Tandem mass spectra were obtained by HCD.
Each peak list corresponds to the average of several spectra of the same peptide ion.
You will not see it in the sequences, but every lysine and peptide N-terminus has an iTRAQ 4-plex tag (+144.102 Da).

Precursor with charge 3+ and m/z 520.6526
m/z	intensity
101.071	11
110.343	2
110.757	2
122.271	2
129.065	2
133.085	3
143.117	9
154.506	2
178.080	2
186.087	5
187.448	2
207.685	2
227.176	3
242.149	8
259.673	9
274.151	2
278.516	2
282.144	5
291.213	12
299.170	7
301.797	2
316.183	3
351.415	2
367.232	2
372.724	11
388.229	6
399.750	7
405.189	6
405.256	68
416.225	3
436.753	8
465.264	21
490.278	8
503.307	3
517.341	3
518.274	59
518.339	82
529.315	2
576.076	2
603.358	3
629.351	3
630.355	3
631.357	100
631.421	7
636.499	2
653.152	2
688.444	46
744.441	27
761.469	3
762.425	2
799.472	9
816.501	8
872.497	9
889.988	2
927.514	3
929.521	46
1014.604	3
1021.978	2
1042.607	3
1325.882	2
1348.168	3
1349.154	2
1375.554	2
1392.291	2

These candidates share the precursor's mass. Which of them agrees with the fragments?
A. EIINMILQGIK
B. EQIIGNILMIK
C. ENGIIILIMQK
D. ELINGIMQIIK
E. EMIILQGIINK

E; EMIILQGIINK.

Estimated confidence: 99%
Ions assigned: 291.213 is y1, 405.256 is y2, 518.339 is y3, 259.673 is y3²⁺, 631.421 is y4, 688.444 is y5, 816.501 is y6, 274.151 is b1, 405.189 is b2, 518.274 is b3, 631.357 is b4, 744.441 is b5, 872.497 is b6, 929.521 is b7, 1042.607 is b8, 388.229 is y2-NH3, 799.472 is y6-NH3, 490.278 is a3, 603.358 is a4, 1014.604 is a8, 186.087 is int. QG, 227.176 is int. II, 242.149 is int. LQ, 299.170 is int. LQG, 101.071 is Q immonium